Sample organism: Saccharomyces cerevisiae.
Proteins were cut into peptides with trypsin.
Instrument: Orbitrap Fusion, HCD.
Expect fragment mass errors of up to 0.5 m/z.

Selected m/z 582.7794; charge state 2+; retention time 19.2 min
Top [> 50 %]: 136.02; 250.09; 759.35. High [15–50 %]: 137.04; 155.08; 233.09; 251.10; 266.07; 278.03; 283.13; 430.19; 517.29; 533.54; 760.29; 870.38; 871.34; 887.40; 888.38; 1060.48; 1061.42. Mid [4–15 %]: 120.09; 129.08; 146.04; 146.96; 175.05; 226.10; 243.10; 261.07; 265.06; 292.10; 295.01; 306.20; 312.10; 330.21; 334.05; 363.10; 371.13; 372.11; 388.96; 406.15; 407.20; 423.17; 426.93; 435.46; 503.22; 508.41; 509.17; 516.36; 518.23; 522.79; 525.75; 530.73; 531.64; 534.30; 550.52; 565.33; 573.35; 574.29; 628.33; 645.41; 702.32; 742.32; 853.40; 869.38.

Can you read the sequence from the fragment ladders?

For the precursor at m/z 582.7794 in charge state 2+, the neutral mass is 1163.544 Da.

For the y series, read from the C-terminus and start from water plus a proton (19.018):
y(n) 155.08: +136.06 = an open gap
y(n) 283.13: +128.05 = K/Q
y(n) 430.19: +147.06 = F
y(n) 517.29: +87.10 = S
y(n) 645.41: +128.12 = K/Q
y(n) 759.35: +113.94 = N
y(n) 887.40: +128.05 = K/Q
Subtracting the last y ion from MH+: 277.15 = possibly N + Y (order not shown)

b series, N-terminal residue first, counted from a proton (1.007):
b2 278.03: +277.02 = possibly N + Y (order not shown)
b3 406.15: +128.12 = K/Q

Result: {277.02}(K/Q)N(K/Q)SF(K/Q){136.06}, incomplete where a mass is shown.

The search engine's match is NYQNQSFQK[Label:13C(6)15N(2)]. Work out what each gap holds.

277.02 = NY (calculated 277.106)
136.06 = K[Label:13C(6)15N(2)] (calculated 136.109)
Whole peptide: calculated 1163.545 Da, measured 1163.544.

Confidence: secure
Annotation: 155.08 y1, 283.13 y2, 430.19 y3, 517.29 y4, 645.41 y5, 759.35 y6, 887.40 y7, 525.75 y8^2+, 278.03 b2, 406.15 b3, 265.06 y2-H2O, 266.07 y2-NH3, 742.32 y6-NH3, 371.13 y6-H2O^2+, 869.38 y7-H2O, 870.38 y7-NH3, 261.07 b2-NH3, 503.22 b4-NH3, 250.09 a2, 120.09 F immonium, 136.02 Y immonium, 518.23 y4 M+1, 760.29 y6 M+1, 871.34 y7-NH3 M+1, 888.38 y7 M+1